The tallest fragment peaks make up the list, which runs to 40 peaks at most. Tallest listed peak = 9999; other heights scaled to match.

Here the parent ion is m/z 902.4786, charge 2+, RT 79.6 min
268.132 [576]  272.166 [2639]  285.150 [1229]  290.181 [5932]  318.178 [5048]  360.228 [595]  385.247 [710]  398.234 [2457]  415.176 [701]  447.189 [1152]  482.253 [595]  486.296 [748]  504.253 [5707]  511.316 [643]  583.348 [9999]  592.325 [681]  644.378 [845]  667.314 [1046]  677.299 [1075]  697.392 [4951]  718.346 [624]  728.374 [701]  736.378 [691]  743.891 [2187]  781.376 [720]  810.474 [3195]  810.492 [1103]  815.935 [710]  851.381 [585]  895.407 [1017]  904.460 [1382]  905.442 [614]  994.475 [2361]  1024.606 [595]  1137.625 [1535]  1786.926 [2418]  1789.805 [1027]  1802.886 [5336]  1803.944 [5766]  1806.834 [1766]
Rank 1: (cam)-FIWYNNVINPTLPR (confidence 75%)
Precursor neutral mass: 1802.943 Da
Peak labels: {"y2": 272.166, "y3": 385.247, "y4": 486.296, "y5": 583.348, "y6": 697.392, "y7": 810.492, "y10": 1137.625, "y12 2+": 743.891, "b2": 318.178, "b3": 504.253, "b4": 667.314, "b5": 781.376, "b6": 895.407, "b7": 994.475, "a2": 290.181, "parent": 1803.944}

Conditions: Peptides were generated by digestion with trypsin.